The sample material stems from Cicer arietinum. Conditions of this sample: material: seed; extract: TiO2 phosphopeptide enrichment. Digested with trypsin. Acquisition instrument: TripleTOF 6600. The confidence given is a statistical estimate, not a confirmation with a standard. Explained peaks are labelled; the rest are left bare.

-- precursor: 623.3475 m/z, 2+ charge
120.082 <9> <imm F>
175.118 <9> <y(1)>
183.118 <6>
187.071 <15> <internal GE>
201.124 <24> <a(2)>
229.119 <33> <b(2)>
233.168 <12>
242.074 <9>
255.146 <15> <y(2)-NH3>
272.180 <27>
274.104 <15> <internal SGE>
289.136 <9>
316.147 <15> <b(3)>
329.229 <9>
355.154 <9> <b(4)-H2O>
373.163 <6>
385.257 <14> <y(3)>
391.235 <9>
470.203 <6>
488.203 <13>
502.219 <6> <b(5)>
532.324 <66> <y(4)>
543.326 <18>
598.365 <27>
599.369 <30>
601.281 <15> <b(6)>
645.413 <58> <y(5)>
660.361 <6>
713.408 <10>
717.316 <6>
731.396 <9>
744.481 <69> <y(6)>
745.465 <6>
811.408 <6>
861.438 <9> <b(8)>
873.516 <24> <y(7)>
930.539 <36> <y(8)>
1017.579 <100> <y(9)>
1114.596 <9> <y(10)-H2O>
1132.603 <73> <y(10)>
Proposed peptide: IDSGEVLFLPR, very strong, 99%
PTMs: none
Molecular formula: C57H92N14O17
Precursor error: +3.2 ppm
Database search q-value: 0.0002
Taxon: Cicer arietinum
Measured neutral mass: 1244.680 Da
Residues whose order the peaks leave open: L9-P10